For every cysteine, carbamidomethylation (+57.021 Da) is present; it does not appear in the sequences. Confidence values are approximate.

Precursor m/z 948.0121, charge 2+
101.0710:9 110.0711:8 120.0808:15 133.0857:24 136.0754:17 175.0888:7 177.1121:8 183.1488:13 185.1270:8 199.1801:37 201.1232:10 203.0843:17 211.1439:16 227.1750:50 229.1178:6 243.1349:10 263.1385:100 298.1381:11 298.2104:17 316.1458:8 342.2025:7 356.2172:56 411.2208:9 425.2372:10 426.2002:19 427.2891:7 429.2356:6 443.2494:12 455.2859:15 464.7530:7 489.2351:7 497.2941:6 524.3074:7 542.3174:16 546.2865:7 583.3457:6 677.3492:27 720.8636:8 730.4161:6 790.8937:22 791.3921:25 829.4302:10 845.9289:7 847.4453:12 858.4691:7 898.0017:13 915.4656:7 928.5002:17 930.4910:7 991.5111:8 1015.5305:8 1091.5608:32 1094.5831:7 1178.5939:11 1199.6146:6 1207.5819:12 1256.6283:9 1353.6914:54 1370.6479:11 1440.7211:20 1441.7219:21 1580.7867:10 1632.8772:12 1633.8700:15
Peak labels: [(263.1385, "y2+ +PF"), (426.2002, "y3+ +Y"), (1199.6146, "y10+"), (1256.6283, "y11+ +G"), (1353.6914, "y12+ +P"), (677.3492, "y12++"), (1440.7211, "y13+ +S"), (720.8636, "y13++"), (227.1750, "b2+ +LL"), (356.2172, "b3+ +E"), (455.2859, "b4+ +V"), (542.3174, "b5+ +S"), (1632.8772, "b15+"), (524.3074, "b5-H2O+"), (199.1801, "a2+"), (427.2891, "a4+"), (185.1270, "LA internal"), (201.1232, "EV-CO internal"), (229.1178, "EV internal"), (243.1349, "LE internal"), (342.2025, "LEV internal"), (429.2356, "LEVS internal"), (101.0710, "imm Q"), (110.0711, "imm H"), (120.0808, "imm F"), (136.0754, "imm Y"), (1441.7219, "y13+ iso1"), (1633.8700, "b15+ iso1")]
First choice: LLEVSPGPQLAQHVYPF
Match probability: 0.90
Formula: C90H135N21O24; Calculated mass: 1893.9989 Da; Explained intensity: 58%; Bonds covered: 8 of 16; Protein match: Protein PML (PML, P29590); Position in protein: 756-772; Order not fixed by the main ion series: P8-V14, P16-F17

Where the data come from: Species of origin: Homo sapiens. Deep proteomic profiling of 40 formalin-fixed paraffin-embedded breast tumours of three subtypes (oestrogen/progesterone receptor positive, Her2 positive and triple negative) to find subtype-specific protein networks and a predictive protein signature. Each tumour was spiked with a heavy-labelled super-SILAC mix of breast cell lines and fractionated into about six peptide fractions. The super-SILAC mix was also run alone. Sample details: material: breast tumour tissue (FFPE) spiked with super-SILAC mix. Fragmentation used: HCD.